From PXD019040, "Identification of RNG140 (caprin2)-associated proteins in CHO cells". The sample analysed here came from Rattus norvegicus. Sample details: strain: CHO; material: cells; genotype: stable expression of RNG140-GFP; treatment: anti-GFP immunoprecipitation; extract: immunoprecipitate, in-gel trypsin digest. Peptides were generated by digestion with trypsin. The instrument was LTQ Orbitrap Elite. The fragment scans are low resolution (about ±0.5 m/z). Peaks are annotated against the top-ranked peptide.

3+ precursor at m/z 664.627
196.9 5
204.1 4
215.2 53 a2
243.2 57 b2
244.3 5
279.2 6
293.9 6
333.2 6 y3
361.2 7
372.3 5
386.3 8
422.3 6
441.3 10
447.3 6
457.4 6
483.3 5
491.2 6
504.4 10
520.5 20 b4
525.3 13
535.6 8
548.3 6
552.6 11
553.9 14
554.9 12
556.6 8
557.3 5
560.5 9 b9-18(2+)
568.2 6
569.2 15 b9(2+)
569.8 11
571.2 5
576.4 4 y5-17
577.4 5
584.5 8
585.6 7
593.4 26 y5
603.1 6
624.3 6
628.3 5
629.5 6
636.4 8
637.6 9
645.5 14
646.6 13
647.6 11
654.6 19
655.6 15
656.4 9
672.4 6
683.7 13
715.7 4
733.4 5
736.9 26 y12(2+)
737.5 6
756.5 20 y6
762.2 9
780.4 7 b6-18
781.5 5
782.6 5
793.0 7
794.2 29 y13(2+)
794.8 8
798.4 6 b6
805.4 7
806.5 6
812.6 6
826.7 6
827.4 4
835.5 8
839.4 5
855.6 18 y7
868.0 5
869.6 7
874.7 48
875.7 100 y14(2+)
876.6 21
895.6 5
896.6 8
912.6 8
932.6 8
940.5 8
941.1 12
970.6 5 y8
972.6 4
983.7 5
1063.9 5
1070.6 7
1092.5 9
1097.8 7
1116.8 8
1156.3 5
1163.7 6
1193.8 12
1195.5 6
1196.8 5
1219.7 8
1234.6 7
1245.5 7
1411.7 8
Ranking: {"LEYNYN(deam)SHN(deam)VYIM(ox)ADK": "90%"}
Formula: C88H126N20O31S
Calculated monoisotopic mass: 1990.8619 Da
Matched intensity: 37%
Bonds covered: 9 of 15
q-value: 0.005
Species: Aequorea victoria
Neutral mass: 1990.859 Da
Order taken from the database: L1-E2, Y5-N6, S7-H8, I12-M13, A14-K16